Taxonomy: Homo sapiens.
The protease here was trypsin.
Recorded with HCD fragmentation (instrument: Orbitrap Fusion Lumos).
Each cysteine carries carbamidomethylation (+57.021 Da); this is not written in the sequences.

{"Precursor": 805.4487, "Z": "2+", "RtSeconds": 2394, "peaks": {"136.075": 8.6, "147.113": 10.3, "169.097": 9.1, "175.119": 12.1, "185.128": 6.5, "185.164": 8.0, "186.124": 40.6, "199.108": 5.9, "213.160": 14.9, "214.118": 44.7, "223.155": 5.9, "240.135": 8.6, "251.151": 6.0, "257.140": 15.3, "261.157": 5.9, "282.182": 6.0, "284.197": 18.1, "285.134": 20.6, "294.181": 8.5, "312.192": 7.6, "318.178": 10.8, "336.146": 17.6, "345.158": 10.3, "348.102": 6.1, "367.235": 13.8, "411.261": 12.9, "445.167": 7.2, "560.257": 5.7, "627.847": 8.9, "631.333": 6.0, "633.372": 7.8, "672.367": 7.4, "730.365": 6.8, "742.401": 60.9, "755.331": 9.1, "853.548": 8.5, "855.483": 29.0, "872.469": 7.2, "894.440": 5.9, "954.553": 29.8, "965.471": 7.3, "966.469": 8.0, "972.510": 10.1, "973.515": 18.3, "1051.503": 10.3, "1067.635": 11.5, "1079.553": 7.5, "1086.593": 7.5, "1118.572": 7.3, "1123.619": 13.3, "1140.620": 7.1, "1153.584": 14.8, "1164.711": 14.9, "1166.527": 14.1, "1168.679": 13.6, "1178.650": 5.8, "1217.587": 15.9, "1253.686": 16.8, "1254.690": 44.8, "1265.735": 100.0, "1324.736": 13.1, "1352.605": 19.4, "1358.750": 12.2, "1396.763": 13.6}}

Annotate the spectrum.
- 175.119: y1 +R
- 742.401: y6
- 855.483: y7 +I
- 954.553: y8 +V
- 1067.635: y9 +L
- 1168.679: y10 +T
- 1265.735: y11 +P
- 633.372: y11^2+
- 1396.763: y12 +M
- 214.118: b2 +NV
- 345.158: b3 +M
- 186.124: a2
- 169.097: PA internal
- 185.164: LV-CO internal
- 199.108: PT internal
- 213.160: LV internal
- 282.182: IPA internal
- 294.181: PTL-H2O internal
- 312.192: PTL internal
- 411.261: PTLV internal
- 136.075: imm. Y

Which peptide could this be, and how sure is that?
NVMPTLVIPAHYVR (0.99)

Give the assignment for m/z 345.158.
The signal at m/z 345.158 is annotated b3: the first 3 residues (NVM), charge 1+.

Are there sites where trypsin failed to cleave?
None present.